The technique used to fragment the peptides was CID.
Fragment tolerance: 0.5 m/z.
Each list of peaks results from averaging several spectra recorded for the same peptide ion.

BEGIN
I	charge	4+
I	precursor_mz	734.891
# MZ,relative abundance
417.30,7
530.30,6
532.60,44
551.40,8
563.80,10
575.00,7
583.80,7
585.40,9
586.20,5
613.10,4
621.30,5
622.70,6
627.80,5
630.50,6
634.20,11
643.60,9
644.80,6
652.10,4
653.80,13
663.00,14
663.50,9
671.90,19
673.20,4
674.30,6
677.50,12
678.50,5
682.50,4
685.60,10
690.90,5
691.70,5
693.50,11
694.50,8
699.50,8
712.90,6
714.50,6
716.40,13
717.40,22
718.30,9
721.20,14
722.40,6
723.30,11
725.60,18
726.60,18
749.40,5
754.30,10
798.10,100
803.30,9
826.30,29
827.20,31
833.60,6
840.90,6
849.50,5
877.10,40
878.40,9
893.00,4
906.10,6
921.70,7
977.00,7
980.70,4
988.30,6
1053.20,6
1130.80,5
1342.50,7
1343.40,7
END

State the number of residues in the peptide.
27 amino acid residues.

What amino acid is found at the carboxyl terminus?
R, arginine.

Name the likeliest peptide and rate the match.
DKETTVFYSITGPGADKPPVGVFIIER (confidence 0.99)

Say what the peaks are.
798.10 y(15) 2+, 532.60 y(15) 3+, 877.10 y(17) 2+, 826.30 y(16) 2+, 671.90 b(12) 2+, 721.20 y(13) 2+ or b(21) 3+, 677.50 y(5), 685.60 y(12) 2+, 754.30 b(22) 3+, 563.80 y(10) 2+, 643.60 b(11) 2+, 803.30 b(7)-H2O or b(23) 3+, 585.40 y(17) 3+, 551.40 y(16) 3+, 977.00 y(19) 2+, 906.10 b(17) 2+, 674.30 b(6), 530.30 y(4), 1130.80 b(22) 2+, 678.50 y(5) iso1

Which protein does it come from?
Cadherin-1 (Cdh1, Q9R0T4), residues 187 to 213.

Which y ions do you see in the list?
y4, y5, y10, y12, y15, y16, y17 and y19.